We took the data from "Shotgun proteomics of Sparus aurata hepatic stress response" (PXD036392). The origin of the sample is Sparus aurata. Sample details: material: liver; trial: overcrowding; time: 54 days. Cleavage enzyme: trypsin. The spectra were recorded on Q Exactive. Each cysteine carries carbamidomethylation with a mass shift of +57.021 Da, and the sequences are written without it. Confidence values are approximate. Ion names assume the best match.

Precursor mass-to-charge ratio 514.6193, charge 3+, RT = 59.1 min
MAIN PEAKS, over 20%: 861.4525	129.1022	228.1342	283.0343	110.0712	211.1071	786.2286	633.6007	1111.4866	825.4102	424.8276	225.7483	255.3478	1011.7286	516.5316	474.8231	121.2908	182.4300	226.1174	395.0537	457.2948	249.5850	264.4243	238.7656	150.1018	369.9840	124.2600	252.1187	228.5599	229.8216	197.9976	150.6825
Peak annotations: 211.1071 b_2-NH3 | 228.1342 b_2 | 861.4525 y_8
Best hit: VQIPDKPGATVNFR
Confidence: tentative